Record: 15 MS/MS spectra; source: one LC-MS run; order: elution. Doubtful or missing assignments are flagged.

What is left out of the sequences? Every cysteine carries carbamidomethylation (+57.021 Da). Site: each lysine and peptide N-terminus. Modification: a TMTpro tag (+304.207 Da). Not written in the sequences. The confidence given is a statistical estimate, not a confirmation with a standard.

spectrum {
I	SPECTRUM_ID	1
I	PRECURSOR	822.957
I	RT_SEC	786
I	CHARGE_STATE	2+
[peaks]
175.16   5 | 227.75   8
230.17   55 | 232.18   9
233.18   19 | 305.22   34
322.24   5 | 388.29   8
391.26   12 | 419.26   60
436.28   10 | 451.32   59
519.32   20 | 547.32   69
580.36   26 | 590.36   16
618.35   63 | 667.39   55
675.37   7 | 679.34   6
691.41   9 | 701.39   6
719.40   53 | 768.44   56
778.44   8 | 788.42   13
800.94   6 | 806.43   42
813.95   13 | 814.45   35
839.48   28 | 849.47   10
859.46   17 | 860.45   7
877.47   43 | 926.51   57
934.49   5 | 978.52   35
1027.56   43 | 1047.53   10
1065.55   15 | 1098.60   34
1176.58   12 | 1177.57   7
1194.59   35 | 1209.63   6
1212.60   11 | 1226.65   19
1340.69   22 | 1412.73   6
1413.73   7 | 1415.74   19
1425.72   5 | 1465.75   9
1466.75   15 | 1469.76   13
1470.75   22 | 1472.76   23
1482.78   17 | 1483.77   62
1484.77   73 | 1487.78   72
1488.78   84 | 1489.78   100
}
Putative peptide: NQATSATSEK, probability 0.99
Chemical formula: C56[13C]14H119N15[15N]4O25
Backbone bonds with an ion: 9 of 9
Observed mass: 1643.899 Da
Fragment assignments: {"305.22": "whole tag", "391.26": "a1", "419.26": "b1", "451.32": "y1", "519.32": "a2", "547.32": "b2", "580.36": "y2", "590.36": "a3", "618.35": "b3", "667.39": "y3", "691.41": "a4", "701.39": "b4-H2O", "719.40": "b4", "768.44": "y4", "778.44": "a5", "788.42": "b5-H2O", "806.43": "b5", "813.95": "prec-H2O^2", "814.45": "prec-NH3^2", "839.48": "y5", "849.47": "a6", "859.46": "b6-H2O", "860.45": "b6-NH3", "877.47": "b6", "926.51": "y6", "978.52": "b7", "1027.56": "y7", "1047.53": "b8-H2O", "1065.55": "b8", "1098.60": "y8", "1176.58": "b9-H2O", "1177.57": "b9-NH3", "1194.59": "b9", "1209.63": "y9-NH3", "1226.65": "y9"}

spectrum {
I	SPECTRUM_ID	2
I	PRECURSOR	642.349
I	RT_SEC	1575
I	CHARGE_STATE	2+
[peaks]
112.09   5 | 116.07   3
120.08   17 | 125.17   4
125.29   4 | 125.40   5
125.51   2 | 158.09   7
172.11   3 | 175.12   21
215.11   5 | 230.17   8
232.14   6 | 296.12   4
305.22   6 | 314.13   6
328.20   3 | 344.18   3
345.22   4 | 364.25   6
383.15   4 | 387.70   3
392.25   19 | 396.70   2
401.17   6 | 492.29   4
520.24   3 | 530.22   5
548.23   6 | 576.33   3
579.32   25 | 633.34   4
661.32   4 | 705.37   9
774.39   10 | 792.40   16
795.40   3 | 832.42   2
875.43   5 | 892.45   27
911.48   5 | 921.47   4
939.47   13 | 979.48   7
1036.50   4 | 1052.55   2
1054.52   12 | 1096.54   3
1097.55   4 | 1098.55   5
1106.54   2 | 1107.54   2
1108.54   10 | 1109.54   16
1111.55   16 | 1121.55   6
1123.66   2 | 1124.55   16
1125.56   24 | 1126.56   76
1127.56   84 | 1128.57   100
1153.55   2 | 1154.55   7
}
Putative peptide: SPSESFIGR, probability 0.99
Chemical formula: C50[13C]7H91N13[15N]2O18
Backbone bonds with an ion: 8 of 8
Observed mass: 1282.683 Da
Fragment assignments: {"112.09": "imm. R-NH3", "120.08": "imm. F", "158.09": "y1-NH3", "175.12": "y1", "215.11": "y2-NH3", "232.14": "y2", "296.12": "int(PSE-H2O)", "305.22": "whole tag", "314.13": "int(PSE)", "328.20": "y3-NH3", "345.22": "y3", "364.25": "a1", "392.25": "b1", "401.17": "int(PSES)", "492.29": "y4", "548.23": "int(PSESF)", "576.33": "b3", "579.32": "y5", "633.34": "prec-H2O^2", "661.32": "int(PSESFI)", "705.37": "b4", "774.39": "b5-H2O", "792.40": "b5", "795.40": "y7", "875.43": "y8-NH3", "892.45": "y8", "911.48": "a6", "921.47": "b6-H2O", "939.47": "b6", "1052.55": "b7"}

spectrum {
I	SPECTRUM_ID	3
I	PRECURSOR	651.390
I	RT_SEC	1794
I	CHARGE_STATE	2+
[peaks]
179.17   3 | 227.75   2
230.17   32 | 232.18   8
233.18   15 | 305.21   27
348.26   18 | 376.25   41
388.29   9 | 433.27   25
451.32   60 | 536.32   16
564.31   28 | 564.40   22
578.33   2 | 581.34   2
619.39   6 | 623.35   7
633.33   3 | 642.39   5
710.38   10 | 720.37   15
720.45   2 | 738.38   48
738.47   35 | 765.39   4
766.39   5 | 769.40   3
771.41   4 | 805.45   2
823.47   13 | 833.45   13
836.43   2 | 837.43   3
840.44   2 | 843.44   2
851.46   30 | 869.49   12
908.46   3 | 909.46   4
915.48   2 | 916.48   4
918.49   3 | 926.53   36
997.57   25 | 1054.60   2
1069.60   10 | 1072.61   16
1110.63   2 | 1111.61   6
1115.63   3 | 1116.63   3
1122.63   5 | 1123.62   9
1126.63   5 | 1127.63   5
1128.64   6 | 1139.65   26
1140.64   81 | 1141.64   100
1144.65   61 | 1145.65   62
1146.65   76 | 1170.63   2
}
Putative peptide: AGMSSLK, probability 0.95
Chemical formula: C44[13C]14H102N10[15N]4O16S
Backbone bonds with an ion: 5 of 6
Observed mass: 1300.765 Da
Fragment assignments: {"305.21": "whole tag", "348.26": "a1", "376.25": "b1", "433.27": "b2", "451.32": "y1", "536.32": "a3", "564.31": "b3", "564.40": "y2", "633.33": "b4-H2O", "642.39": "prec-H2O^2", "710.38": "a5", "720.37": "b5-H2O", "720.45": "y4-H2O", "738.38": "b5", "738.47": "y4", "823.47": "a6", "833.45": "b6-H2O", "851.46": "b6", "926.53": "y6"}

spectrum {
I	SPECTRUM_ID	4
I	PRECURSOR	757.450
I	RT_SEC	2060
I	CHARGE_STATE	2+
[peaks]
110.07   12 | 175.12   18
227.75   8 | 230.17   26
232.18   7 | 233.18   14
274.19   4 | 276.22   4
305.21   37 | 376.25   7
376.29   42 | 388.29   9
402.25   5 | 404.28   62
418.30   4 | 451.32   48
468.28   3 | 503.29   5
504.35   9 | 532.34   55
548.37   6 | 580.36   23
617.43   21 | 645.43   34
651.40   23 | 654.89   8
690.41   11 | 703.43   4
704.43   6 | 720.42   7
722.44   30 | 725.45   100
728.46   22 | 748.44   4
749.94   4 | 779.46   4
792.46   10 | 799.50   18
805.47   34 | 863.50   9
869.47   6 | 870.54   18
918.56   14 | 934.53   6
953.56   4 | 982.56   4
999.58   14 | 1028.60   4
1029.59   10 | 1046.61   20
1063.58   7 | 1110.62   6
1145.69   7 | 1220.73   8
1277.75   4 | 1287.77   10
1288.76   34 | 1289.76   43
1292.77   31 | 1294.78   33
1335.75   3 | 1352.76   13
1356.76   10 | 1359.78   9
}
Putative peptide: VQLM(ox)AAEK, probability 0.99
Chemical formula: C54[13C]14H118N12[15N]4O19S
Backbone bonds with an ion: 7 of 7
Observed mass: 1512.885 Da
Fragment assignments: {"305.21": "whole tag", "376.29": "a1", "404.28": "b1", "451.32": "y1", "504.35": "a2", "532.34": "b2", "580.36": "y2", "617.43": "a3", "645.43": "b3", "651.40": "y3", "704.43": "y4-H2O", "722.44": "y4", "725.45": "prec-CH4SO^2", "728.46": "b4-CH4SO", "748.44": "prec-H2O^2", "792.46": "b4", "799.50": "b5-CH4SO", "805.47": "y5-CH4SO", "863.50": "b5", "869.47": "y5", "870.54": "b6-CH4SO", "918.56": "y6-CH4SO", "934.53": "b6", "982.56": "y6", "999.58": "b7-CH4SO", "1046.61": "y7-CH4SO", "1063.58": "b7", "1110.62": "y7"}

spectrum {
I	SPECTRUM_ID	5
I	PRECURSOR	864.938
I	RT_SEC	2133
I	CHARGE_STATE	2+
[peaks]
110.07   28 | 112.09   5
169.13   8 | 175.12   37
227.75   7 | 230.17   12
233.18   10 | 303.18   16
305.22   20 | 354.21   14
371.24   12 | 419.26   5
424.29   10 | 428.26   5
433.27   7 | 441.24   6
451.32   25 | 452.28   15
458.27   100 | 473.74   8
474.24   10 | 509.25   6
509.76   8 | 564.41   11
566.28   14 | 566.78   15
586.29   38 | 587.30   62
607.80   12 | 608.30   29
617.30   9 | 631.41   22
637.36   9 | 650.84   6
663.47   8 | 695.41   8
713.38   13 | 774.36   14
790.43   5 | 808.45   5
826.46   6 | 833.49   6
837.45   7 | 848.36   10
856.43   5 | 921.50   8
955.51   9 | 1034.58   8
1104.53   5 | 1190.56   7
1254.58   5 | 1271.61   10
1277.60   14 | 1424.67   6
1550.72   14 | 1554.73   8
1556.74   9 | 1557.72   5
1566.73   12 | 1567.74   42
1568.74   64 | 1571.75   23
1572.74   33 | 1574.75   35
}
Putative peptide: FSSSIENSDSPVR, probability 0.99
Chemical formula: C67[13C]7H118N18[15N]2O27
Backbone bonds with an ion: 8 of 12
Observed mass: 1727.861 Da
Fragment assignments: {"112.09": "imm. R-NH3", "175.12": "y1", "305.22": "whole tag", "354.21": "y3-NH3", "371.24": "y3", "424.29": "a1", "441.24": "y4-NH3", "452.28": "b1", "458.27": "y4", "713.38": "b4", "774.36": "y7", "808.45": "b5-H2O", "826.46": "b5", "856.43": "prec-NH3^2", "955.51": "b6", "1190.56": "y11", "1254.58": "b9-NH3", "1271.61": "b9", "1277.60": "y12"}

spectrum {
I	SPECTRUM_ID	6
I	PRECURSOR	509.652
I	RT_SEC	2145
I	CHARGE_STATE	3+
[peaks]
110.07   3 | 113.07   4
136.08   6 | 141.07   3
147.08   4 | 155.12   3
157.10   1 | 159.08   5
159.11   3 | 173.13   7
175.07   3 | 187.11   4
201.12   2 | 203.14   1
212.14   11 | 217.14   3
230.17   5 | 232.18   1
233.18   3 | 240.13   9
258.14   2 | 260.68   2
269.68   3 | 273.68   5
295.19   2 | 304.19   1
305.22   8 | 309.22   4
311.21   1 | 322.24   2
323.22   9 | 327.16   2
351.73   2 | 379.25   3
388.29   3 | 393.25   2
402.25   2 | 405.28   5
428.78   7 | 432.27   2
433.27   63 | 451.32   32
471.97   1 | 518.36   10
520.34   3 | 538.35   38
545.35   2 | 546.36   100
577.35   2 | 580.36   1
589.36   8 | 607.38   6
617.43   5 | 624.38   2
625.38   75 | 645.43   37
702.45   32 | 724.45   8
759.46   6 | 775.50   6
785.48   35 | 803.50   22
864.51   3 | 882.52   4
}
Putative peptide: QLVGTVSSK, probability 0.99
Chemical formula: C55[13C]14H121N13[15N]4O20
Backbone bonds with an ion: 8 of 8
Observed mass: 1525.934 Da
Fragment assignments: {"141.07": "int(GT-H2O)", "147.08": "int(SS-CO)", "157.10": "int(VG)", "159.08": "int(GT)", "159.11": "int(VS-CO)", "173.13": "int(TV-CO)", "175.07": "int(SS)", "187.11": "int(VS)", "201.12": "int(TV)", "240.13": "int(VGT-H2O)", "258.14": "int(VGT)", "260.68": "y2-H2O^2", "269.68": "y2^2", "304.19": "y3-H2O^2", "305.22": "whole tag", "405.28": "a1", "433.27": "b1", "451.32": "y1", "518.36": "a2", "520.34": "y2-H2O", "538.35": "y2", "546.36": "b2", "607.38": "y3-H2O", "617.43": "a3", "625.38": "y3", "645.43": "b3", "702.45": "b4", "724.45": "y4", "775.50": "a5", "785.48": "b5-H2O", "803.50": "b5", "864.51": "y6-H2O", "882.52": "y6"}

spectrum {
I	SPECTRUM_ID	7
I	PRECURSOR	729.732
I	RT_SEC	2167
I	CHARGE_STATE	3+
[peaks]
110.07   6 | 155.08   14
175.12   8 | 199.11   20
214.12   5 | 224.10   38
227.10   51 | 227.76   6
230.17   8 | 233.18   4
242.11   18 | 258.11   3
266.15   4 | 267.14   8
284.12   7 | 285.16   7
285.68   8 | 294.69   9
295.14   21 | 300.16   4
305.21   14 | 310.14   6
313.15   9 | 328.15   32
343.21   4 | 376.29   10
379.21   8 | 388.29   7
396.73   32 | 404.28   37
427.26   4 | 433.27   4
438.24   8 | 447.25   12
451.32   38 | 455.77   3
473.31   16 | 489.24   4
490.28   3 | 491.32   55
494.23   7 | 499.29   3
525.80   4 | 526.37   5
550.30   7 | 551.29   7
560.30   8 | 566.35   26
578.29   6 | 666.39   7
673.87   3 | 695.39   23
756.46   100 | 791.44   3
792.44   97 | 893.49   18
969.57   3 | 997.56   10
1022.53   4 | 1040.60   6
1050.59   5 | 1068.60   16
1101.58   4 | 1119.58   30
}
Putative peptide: VSPPAPGSAPETPEDK, probability 0.99
Chemical formula: C84[13C]14H157N19[15N]4O32
Backbone bonds with an ion: 11 of 15
Observed mass: 2186.174 Da
Fragment assignments: {"155.08": "int(PG)", "199.11": "int(TP)", "224.10": "int(PGS-H2O)", "227.10": "int(PE)", "242.11": "int(PGS)", "266.15": "int(PPA)", "305.21": "whole tag", "310.14": "int(PET-H2O)", "313.15": "int(APGS)", "328.15": "int(PET)", "376.29": "a1", "396.73": "y4^2", "404.28": "b1", "438.24": "y5-H2O^2", "447.25": "y5^2", "451.32": "y1", "473.31": "b2-H2O", "491.32": "b2", "551.29": "y7-H2O^2", "560.30": "y7^2", "566.35": "y2", "695.39": "y3", "756.46": "b5", "792.44": "y4", "893.49": "y5", "969.57": "a8", "997.56": "b8", "1022.53": "y6", "1040.60": "a9", "1050.59": "b9-H2O", "1068.60": "b9", "1101.58": "y7-H2O", "1119.58": "y7"}

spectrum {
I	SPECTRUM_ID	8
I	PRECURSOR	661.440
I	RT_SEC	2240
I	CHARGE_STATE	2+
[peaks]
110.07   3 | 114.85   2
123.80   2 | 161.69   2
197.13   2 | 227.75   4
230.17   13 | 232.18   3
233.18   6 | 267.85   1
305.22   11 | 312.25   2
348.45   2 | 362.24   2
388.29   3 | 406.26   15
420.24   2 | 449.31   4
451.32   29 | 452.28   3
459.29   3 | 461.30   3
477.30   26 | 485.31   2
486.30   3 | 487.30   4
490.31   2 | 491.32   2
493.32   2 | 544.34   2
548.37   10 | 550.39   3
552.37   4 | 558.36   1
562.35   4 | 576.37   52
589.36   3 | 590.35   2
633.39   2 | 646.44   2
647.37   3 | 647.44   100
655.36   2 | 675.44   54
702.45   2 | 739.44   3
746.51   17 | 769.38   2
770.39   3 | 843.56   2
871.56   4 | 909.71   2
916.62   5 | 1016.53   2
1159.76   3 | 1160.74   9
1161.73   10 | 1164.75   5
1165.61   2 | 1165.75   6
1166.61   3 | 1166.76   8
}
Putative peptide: TVAVPVK, probability 0.50; TAVVPVK, probability 0.40
Observed mass: 1320.865 Da
Fragment assignments (top candidate): {"197.13": "int(VP)", "305.22": "whole tag", "406.26": "b1", "451.32": "y1", "548.37": "a3", "550.39": "y2", "558.36": "b3-H2O", "576.37": "b3", "647.44": "y3", "675.44": "b4", "746.51": "y4", "843.56": "a6", "871.56": "b6", "916.62": "y6"}

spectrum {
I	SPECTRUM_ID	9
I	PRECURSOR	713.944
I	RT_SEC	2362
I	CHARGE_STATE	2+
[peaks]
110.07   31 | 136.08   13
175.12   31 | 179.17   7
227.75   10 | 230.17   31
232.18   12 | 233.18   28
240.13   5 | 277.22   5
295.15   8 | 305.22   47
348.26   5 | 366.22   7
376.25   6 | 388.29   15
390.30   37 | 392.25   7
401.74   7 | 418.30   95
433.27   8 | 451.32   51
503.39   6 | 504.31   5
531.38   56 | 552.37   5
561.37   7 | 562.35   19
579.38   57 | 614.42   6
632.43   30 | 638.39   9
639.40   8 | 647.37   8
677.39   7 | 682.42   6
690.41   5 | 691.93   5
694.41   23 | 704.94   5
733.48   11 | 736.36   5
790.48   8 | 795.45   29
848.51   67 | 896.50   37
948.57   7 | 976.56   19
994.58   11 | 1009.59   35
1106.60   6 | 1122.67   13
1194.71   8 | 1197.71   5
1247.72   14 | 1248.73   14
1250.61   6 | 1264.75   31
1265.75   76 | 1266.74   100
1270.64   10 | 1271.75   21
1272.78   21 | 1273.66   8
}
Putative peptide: LLTTDQK, probability 0.99
Chemical formula: C51[13C]14H113N11[15N]4O19
Backbone bonds with an ion: 6 of 6
Observed mass: 1425.873 Da
Fragment assignments: {"305.22": "whole tag", "390.30": "a1", "418.30": "b1", "451.32": "y1", "503.39": "a2", "531.38": "b2", "561.37": "y2-H2O", "562.35": "y2-NH3", "579.38": "y2", "614.42": "b3-H2O", "632.43": "b3", "694.41": "y3", "704.94": "prec-H2O^2", "733.48": "b4", "795.45": "y4", "848.51": "b5", "896.50": "y5", "948.57": "a6", "976.56": "b6", "1009.59": "y6"}

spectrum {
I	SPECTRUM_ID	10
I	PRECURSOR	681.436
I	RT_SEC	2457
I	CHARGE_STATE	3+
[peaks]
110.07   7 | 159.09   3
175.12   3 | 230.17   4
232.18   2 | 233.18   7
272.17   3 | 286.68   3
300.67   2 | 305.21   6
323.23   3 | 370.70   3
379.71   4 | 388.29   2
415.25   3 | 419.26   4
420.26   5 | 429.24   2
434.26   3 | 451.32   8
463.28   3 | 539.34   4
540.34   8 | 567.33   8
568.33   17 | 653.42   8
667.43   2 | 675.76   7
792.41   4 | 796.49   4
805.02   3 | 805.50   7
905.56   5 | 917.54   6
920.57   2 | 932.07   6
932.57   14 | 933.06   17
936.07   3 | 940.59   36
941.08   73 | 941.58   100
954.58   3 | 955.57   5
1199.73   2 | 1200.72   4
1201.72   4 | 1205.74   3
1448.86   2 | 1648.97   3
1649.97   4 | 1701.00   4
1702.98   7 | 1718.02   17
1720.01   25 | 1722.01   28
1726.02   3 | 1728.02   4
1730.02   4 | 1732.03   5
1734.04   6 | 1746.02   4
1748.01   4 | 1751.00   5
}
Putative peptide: EIVRDIKEK, probability 0.80
Observed mass: 2041.286 Da
Fragment assignments: {"305.21": "whole tag", "434.26": "b1", "451.32": "y1", "675.76": "prec-NH3^3", "796.49": "b8^2", "805.02": "y8^2", "917.54": "b5"}

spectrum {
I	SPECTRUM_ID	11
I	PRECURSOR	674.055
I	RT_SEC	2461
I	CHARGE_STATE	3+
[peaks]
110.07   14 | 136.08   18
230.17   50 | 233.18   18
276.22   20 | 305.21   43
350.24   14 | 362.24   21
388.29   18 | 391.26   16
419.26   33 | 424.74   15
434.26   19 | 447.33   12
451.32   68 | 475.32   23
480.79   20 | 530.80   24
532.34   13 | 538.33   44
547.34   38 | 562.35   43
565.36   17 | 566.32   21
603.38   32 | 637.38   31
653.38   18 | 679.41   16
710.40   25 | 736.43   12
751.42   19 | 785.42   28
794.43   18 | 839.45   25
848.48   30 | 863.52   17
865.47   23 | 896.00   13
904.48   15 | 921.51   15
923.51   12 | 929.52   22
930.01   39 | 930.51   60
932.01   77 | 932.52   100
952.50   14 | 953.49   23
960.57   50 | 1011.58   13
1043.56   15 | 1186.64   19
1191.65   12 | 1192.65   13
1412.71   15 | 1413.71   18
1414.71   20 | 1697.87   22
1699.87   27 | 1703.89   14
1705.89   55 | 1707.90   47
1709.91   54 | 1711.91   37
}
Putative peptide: GISPMNRPPLSDK, probability 0.99
Chemical formula: C76[13C]14H152N20[15N]4O25S
Backbone bonds with an ion: 7 of 12
Observed mass: 2019.143 Da
Fragment assignments: {"305.21": "whole tag", "362.24": "b1", "447.33": "a2", "451.32": "y1", "475.32": "b2", "480.79": "y6^2", "530.80": "b7^2", "562.35": "b3", "653.38": "y3", "785.42": "b12^2", "863.52": "y5", "960.57": "y6", "1043.56": "b7-NH3"}

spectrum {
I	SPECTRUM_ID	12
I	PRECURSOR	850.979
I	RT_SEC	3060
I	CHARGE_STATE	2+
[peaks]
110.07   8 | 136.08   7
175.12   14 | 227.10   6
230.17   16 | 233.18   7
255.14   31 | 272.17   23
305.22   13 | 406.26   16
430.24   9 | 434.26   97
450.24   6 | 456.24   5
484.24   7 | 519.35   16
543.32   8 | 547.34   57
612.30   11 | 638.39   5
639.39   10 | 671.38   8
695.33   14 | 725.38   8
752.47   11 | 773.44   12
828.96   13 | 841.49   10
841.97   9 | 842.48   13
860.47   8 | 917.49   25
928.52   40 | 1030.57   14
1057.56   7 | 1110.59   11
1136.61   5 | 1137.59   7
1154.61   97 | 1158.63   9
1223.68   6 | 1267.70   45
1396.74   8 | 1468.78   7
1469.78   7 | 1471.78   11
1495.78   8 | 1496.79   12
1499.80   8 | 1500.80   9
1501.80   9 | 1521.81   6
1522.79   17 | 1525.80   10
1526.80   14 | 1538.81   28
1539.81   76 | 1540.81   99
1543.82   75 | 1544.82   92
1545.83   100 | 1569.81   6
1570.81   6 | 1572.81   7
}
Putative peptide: ELPESGIQLGTPR, probability 0.99
Chemical formula: C68[13C]7H126N18[15N]2O24
Backbone bonds with an ion: 11 of 12
Observed mass: 1699.943 Da
Fragment assignments: {"175.12": "y1", "227.10": "int(PE)", "255.14": "y2-NH3", "272.17": "y2", "305.22": "whole tag", "406.26": "a1", "430.24": "y4", "434.26": "b1", "484.24": "int(PESGI)", "519.35": "a2", "543.32": "y5", "547.34": "b2", "612.30": "int(PESGIQ)", "671.38": "y6", "773.44": "b4", "841.49": "y8", "841.97": "prec-H2O^2", "842.48": "prec-H2O^2 iso1", "860.47": "b5", "917.49": "b6", "928.52": "y9", "1030.57": "b7", "1057.56": "y10", "1136.61": "y11-H2O", "1137.59": "y11-NH3", "1154.61": "y11", "1158.63": "b8", "1267.70": "y12"}

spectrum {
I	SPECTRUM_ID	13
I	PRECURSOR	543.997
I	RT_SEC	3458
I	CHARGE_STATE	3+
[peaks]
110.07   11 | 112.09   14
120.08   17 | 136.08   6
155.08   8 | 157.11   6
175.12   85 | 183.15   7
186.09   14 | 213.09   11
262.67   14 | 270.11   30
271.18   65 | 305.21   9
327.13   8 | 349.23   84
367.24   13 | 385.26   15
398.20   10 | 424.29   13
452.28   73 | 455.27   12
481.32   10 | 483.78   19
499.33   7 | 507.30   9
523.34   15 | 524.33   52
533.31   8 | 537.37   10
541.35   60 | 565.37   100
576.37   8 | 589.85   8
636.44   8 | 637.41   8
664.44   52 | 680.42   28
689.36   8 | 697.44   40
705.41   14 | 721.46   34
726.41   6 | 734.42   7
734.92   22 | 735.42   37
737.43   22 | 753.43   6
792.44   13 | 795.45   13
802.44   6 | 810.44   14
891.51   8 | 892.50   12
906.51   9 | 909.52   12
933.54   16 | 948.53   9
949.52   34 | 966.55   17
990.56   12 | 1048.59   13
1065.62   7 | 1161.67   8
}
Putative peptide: FLVGPDGVPLRR, probability 0.99
Chemical formula: C69[13C]7H125N19[15N]2O18
Backbone bonds with an ion: 8 of 11
Observed mass: 1628.969 Da
Fragment assignments: {"112.09": "imm. R-NH3", "120.08": "imm. F", "155.08": "int(GP)", "157.11": "y1-H2O", "175.12": "y1", "213.09": "int(PD)", "262.67": "y4-NH3^2", "270.11": "int(GPD)", "271.18": "y4^2", "305.21": "whole tag", "327.13": "int(GPDG)", "349.23": "y6^2", "367.24": "int(PLR)", "424.29": "a1", "452.28": "b1", "455.27": "y8^2", "483.78": "y9^2", "524.33": "y4-NH3", "533.31": "y10^2", "537.37": "a2", "541.35": "y4", "565.37": "b2", "589.85": "y11^2", "636.44": "a3", "664.44": "b3", "680.42": "y6-NH3", "697.44": "y6", "721.46": "b4", "795.45": "y7-NH3", "892.50": "y8-NH3", "909.52": "y8", "933.54": "b6", "948.53": "y9-H2O", "949.52": "y9-NH3", "966.55": "y9", "990.56": "b7", "1048.59": "y10-NH3", "1065.62": "y10", "1161.67": "y11-NH3"}

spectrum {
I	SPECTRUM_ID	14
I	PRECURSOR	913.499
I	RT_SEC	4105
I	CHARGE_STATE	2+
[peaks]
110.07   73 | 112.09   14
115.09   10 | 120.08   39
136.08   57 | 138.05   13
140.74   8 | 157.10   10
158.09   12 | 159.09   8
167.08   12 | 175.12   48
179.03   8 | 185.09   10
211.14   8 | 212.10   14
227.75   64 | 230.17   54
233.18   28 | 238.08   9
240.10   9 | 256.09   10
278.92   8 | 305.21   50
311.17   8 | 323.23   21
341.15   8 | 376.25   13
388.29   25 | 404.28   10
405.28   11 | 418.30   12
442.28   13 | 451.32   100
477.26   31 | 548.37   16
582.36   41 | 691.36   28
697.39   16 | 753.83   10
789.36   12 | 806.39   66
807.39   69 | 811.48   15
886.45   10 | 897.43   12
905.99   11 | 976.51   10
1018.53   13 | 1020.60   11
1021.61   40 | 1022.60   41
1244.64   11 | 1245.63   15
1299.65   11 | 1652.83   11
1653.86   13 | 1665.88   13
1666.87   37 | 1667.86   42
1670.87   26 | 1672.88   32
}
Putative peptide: GDVDDPLLDMK, probability 0.99
Chemical formula: C67[13C]14H134N14[15N]4O26S
Backbone bonds with an ion: 6 of 10
Observed mass: 1824.983 Da
Fragment assignments: {"305.21": "whole tag", "451.32": "y1", "477.26": "b2", "582.36": "y2", "691.36": "b4", "697.39": "y3", "806.39": "b5", "807.39": "b5 iso1", "1020.60": "y6", "1244.64": "b9"}

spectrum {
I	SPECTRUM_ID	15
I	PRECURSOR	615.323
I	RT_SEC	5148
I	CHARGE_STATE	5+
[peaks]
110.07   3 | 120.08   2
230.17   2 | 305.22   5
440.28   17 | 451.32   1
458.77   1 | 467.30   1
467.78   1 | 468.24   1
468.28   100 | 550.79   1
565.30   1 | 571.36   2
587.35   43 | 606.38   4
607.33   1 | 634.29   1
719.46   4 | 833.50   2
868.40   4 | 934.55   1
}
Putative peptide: MEIVDHALHALTDEVIIPHSGWER, probability 0.60
Observed mass: 3071.579 Da
Fragment assignments: {"110.07": "imm. H", "305.22": "whole tag", "550.79": "b7^2", "565.30": "b2", "607.33": "b8^2", "634.29": "y5", "868.40": "y7"}

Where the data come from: Species of origin: Homo sapiens. The study extends TMTpro isobaric tagging to a 35-plex set by adding deuterium-containing reporter variants, normalising non-deuterated and deuterated channels as separate sub-plexes joined by a bridge channel. The approach was applied to compare protein expression between human cell lines and to a cysteine chemoproteomics experiment for compounds binding Pin1 cysteine-113. Sample conditions: material: cells. The enzyme used for digestion was trypsin. Fragmented using HCD.